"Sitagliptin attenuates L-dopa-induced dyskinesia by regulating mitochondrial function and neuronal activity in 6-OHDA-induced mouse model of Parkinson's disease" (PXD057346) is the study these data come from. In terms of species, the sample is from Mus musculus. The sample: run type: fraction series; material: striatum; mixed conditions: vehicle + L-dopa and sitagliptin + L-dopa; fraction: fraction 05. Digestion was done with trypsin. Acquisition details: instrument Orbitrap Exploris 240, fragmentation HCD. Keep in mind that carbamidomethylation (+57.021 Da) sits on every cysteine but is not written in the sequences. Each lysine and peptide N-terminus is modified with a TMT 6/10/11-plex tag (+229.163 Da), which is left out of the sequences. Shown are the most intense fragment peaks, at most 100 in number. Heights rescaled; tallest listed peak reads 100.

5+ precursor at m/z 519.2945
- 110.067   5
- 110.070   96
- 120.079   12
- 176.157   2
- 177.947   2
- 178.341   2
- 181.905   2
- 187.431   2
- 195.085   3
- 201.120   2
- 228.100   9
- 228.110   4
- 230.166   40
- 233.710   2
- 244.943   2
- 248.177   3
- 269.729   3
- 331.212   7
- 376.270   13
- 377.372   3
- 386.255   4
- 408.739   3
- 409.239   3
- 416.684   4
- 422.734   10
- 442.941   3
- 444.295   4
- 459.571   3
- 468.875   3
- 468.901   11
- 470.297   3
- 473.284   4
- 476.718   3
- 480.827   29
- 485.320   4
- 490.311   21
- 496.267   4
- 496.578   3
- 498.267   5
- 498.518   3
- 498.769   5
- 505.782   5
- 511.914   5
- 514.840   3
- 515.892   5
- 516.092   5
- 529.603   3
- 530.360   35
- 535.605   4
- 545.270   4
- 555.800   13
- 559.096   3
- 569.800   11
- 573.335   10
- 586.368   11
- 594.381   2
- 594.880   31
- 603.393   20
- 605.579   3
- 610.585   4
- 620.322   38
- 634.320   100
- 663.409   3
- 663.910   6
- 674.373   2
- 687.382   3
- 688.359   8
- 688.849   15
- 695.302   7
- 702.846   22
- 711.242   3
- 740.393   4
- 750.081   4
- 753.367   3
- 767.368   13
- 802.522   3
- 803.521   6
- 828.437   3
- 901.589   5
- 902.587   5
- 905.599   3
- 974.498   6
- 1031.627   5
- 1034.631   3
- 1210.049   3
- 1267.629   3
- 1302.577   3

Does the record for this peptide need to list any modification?
Nope.

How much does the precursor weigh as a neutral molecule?
Applying (m/z − 1.00728) × 5 yields 2591.436 Da.

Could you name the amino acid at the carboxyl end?
K, lysine.

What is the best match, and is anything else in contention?
* TLEDRFFEHEVKLNK 0.99

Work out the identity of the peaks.
110.070 imm(H), 120.079 imm(F), 230.166 intact tag, 331.212 b1, 376.270 y1, 422.734 b5²⁺, 444.295 b2, 468.901 b9³⁺, 473.284 y2-NH3, 480.827 y4²⁺, 490.311 y2, 496.267 b6²⁺, 511.914 b10³⁺, 515.892 prec-NH3⁵⁺, 516.092 prec-NH3⁵⁺ 13C, 530.360 y5²⁺, 569.800 b7²⁺, 573.335 b3, 586.368 y3-NH3, 594.880 y6²⁺, 603.393 y3, 634.320 b8²⁺, 663.409 y7²⁺, 688.359 b4, 702.846 b9²⁺, 767.368 b10²⁺, 974.498 b6-NH3, 1267.629 b8